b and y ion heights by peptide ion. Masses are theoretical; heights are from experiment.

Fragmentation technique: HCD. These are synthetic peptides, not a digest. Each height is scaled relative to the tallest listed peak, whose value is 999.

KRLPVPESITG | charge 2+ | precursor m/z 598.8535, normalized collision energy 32
mz[1068.605]=20 [y(10)]
mz[1020.620]=350 [b(9)]
mz[907.536]=410 [b(8)]
mz[820.504]=280 [b(7)]
mz[799.420]=20 [y(8)]
mz[691.461]=30 [b(6)]
mz[603.298]=240 [y(6)]
mz[594.409]=999 [b(5)]
mz[561.338]=180 [b(10)(2+)]
mz[510.814]=390 [b(9)(2+)]
mz[495.340]=30 [b(4)]
mz[454.272]=709 [b(8)(2+)]
mz[410.756]=130 [b(7)(2+)]
mz[398.287]=50 [b(3)]
mz[346.234]=50 [b(6)(2+)]
mz[297.708]=20 [b(5)(2+)]
mz[290.171]=30 [y(3)]
mz[285.203]=40 [b(2)]
mz[177.087]=659 [y(2)]

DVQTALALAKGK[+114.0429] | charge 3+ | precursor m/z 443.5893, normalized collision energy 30
mz[986.599]=40 [y(9)]
mz[885.552]=180 [y(8)]
mz[814.515]=280 [y(7)]
mz[701.430]=999 [y(6)]
mz[699.367]=40 [b(7)]
mz[630.393]=809 [y(5)]
mz[628.330]=60 [b(6)]
mz[557.833]=40 [y(10)(2+)]
mz[517.309]=889 [y(4)]
mz[515.246]=50 [b(5)]
mz[446.272]=360 [y(3)]
mz[444.209]=160 [b(4)]
mz[407.761]=50 [y(7)(2+)]
mz[351.219]=60 [y(6)(2+)]
mz[343.161]=210 [b(3)]
mz[318.177]=310 [y(2)]
mz[315.700]=80 [y(5)(2+)]
mz[261.156]=170 [y(1)]
mz[215.103]=539 [b(2)]

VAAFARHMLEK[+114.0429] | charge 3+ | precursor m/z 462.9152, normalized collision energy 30
mz[1126.583]=80 [b(10)]
mz[998.520]=90 [y(7)]
mz[997.540]=80 [b(9)]
mz[884.456]=120 [b(8)]
mz[753.415]=180 [b(7)]
mz[644.335]=430 [y(10)(2+)]
mz[608.816]=380 [y(9)(2+)]
mz[573.298]=190 [y(8)(2+)]
mz[563.795]=250 [b(10)(2+)]
mz[503.282]=130 [y(3)]
mz[499.764]=130 [y(7)(2+)]
mz[499.274]=110 [b(9)(2+)]
mz[442.732]=180 [b(8)(2+)]
mz[390.198]=250 [y(2)]
mz[377.211]=130 [b(7)(2+)]
mz[261.156]=340 [y(1)]
mz[242.150]=170 [b(3)]
mz[171.113]=999 [b(2)]

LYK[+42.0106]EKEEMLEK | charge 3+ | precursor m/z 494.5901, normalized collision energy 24
mz[1093.523]=10 [b(8)]
mz[1035.503]=20 [y(8)]
mz[778.365]=20 [y(6)]
mz[684.839]=999 [y(10)(2+)]
mz[649.323]=30 [y(5)]
mz[603.807]=440 [b(9)(2+)]
mz[603.308]=959 [y(9)(2+)]
mz[576.303]=10 [b(4)]
mz[547.265]=10 [b(8)(2+)]
mz[520.280]=30 [y(4)]
mz[518.255]=50 [y(8)(2+)]
mz[481.745]=20 [b(7)(2+)]
mz[453.734]=20 [y(7)(2+)]
mz[447.260]=30 [b(3)]
mz[417.224]=10 [b(6)(2+)]
mz[389.239]=40 [y(3)]
mz[277.155]=70 [b(2)]
mz[276.155]=30 [y(2)]
mz[147.113]=60 [y(1)]

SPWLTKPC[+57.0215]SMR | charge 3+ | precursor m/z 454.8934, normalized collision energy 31
mz[879.418]=60 [y(7)]
mz[778.370]=50 [y(6)]
mz[650.275]=999 [y(5)]
mz[589.794]=60 [y(9)(2+)]
mz[553.222]=90 [y(4)]
mz[496.754]=20 [y(8)(2+)]
mz[440.212]=40 [y(7)(2+)]
mz[393.191]=60 [y(3)]
mz[389.689]=50 [y(6)(2+)]
mz[371.171]=50 [b(3)]
mz[325.641]=270 [y(5)(2+)]
mz[277.115]=30 [y(4)(2+)]
mz[185.092]=230 [b(2)]
mz[175.119]=90 [y(1)]

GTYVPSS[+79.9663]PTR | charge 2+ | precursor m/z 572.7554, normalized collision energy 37
mz[823.371]=90 [y(7)]
mz[724.303]=999 [y(6)]
mz[540.218]=90 [y(4)]
mz[373.219]=959 [y(3)]
mz[362.655]=619 [y(6)(2+)]
mz[322.140]=400 [b(3)]
mz[175.119]=559 [y(1)]
mz[159.076]=150 [b(2)]